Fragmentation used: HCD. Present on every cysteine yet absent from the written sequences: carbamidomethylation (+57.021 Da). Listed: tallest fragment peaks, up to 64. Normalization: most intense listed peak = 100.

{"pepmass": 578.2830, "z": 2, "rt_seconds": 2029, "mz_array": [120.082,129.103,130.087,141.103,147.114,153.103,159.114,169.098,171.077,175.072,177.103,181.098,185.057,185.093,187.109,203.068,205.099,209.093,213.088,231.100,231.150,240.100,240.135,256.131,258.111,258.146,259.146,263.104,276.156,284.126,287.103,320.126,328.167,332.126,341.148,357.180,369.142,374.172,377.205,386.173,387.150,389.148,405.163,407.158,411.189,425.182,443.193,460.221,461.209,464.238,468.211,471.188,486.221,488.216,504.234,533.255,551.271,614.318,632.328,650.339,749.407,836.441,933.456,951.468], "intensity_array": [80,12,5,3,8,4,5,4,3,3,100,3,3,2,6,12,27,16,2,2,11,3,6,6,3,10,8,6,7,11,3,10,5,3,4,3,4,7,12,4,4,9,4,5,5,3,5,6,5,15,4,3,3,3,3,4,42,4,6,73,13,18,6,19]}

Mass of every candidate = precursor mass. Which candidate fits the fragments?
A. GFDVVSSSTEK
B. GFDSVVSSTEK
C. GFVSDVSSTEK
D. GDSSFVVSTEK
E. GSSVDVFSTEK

Answer: B

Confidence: near certain
Marked peaks: immonium F at 120.082, y_1-H2O+ at 129.103, y_1-NH3+ at 130.087, y_1+ at 147.114, internal SV-CO at 159.114, internal SV-H2O at 169.098, internal SS at 175.072, a_2+ at 177.103, internal DS-H2O at 185.057, internal SV at 187.109, internal DS at 203.068, b_2+ at 205.099, internal TE-H2O at 213.088, internal TE at 231.100, y_2-H2O+ at 258.146, internal FD at 263.104, y_2+ at 276.156, b_3+ at 320.126, y_3+ at 377.205, b_4-H2O+ at 389.148, internal SSTE at 405.163, b_4+ at 407.158, y_4+ at 464.238, b_5-H2O+ at 488.216, y_5-H2O+ at 533.255, y_5+ at 551.271, y_6-H2O+ at 632.328, y_6+ at 650.339, y_7+ at 749.407, y_8+ at 836.441, y_9-H2O+ at 933.456, y_9+ at 951.468